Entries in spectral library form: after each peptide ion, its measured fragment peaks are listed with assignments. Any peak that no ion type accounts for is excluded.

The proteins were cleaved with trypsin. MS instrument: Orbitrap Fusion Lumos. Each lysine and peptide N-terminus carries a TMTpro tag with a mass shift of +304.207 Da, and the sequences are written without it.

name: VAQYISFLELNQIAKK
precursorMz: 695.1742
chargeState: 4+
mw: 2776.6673
mz_values: [120.080, 136.075, 207.113, 235.107, 243.108, 243.133, 305.214, 404.282, 442.313, 451.321, 475.320, 477.832, 534.374, 589.890, 598.405, 603.377, 646.911, 655.424, 711.969, 766.439, 776.487, 879.525, 906.569, 948.545, 950.084, 954.657, 966.560, 1095.603, 1113.624]
intensity_values: [39, 28, 7, 8, 7, 8, 14, 21, 11, 59, 28, 57, 43, 12, 26, 100, 11, 27, 24, 58, 16, 21, 9, 37, 10, 7, 24, 11, 8]
label: ["imm(F)", "imm(Y)", "int SF-CO", "int SF", "int NQ", "int LE", "tag ion", "b_1", "y_2^2+", "y_1", "b_2", "y_3^2+", "y_4^2+", "y_5-NH3^2+", "y_5^2+", "b_3", "y_6-NH3^2+", "y_6^2+", "y_7^2+", "b_4", "y_8^2+", "b_5", "y_10^2+", "b_6-H2O", "y_11^2+", "y_3", "b_6", "b_7-H2O", "b_7"]
ID confidence: confident

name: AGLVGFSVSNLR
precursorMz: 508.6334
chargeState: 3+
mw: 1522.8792
mz_values: [120.081, 175.119, 177.102, 202.082, 205.096, 207.113, 217.096, 235.107, 271.176, 274.118, 288.202, 292.128, 305.215, 329.187, 348.257, 376.251, 385.218, 402.245, 433.273, 472.249, 489.277, 518.362, 546.357, 588.345, 617.432, 645.425, 657.367, 675.377, 702.446, 821.518, 822.445, 849.517, 850.518, 861.455, 879.466, 918.533, 936.550, 978.536, 979.536]
intensity_values: [41, 6, 9, 3, 3, 2, 2, 3, 4, 6, 3, 4, 1, 3, 2, 10, 2, 5, 47, 3, 39, 28, 100, 23, 3, 22, 4, 53, 38, 1, 9, 1, 1, 3, 28, 4, 1, 1, 2]
label: ["imm(F)", "y_1", "int GF-CO", "int SN", "int GF", "int FS-CO", "int FS-H2O", "int FS", "y_2-NH3", "int GFS-H2O", "y_2", "int GFS", "tag ion", "y_6-H2O^2+", "a_1", "b_1", "y_3-NH3", "y_3", "b_2", "y_4-NH3", "y_4", "a_3", "b_3", "y_5", "a_4", "b_4", "y_6-H2O", "y_6", "b_5", "a_6", "y_7", "b_6", "b_6 isotope", "y_8-H2O", "y_8", "b_7-H2O", "b_7", "y_9", "y_9 isotope"]
ID confidence: confident

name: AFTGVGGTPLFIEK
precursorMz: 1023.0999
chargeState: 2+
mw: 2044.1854
mz_values: [305.214, 348.257, 358.212, 376.252, 451.320, 495.326, 523.321, 562.352, 580.363, 596.373, 600.339, 624.368, 681.389, 693.446, 752.463, 780.458, 837.479, 840.515, 894.499, 967.557, 977.535, 995.548, 1014.595, 1050.652, 1151.701, 1152.701, 1205.679, 1206.690, 1208.715, 1265.738, 1266.744, 1352.754, 1353.758, 1421.832, 1465.841, 1466.835, 1522.889, 1523.881, 1669.950, 1670.949]
intensity_values: [35, 20, 14, 95, 96, 16, 51, 10, 75, 7, 5, 46, 53, 49, 28, 58, 23, 37, 27, 18, 12, 82, 24, 100, 7, 9, 19, 23, 8, 30, 30, 12, 18, 9, 8, 14, 8, 13, 8, 16]
label: ["tag ion", "a_1", "int PLF", "b_1", "y_1", "a_2", "b_2", "y_2-H2O", "y_2", "a_3", "int PLFIE", "b_3", "b_4", "y_3", "a_5", "b_5", "b_6", "y_4", "b_7", "a_8", "b_8-H2O", "b_8", "precursor-NH3^2+", "y_6", "y_7", "y_7 isotope", "b_10", "b_10 isotope", "y_8", "y_9", "y_9 isotope", "b_11", "b_11 isotope", "y_11", "b_12", "b_12 isotope", "y_12", "y_12 isotope", "y_13", "y_13 isotope"]
ID confidence: confident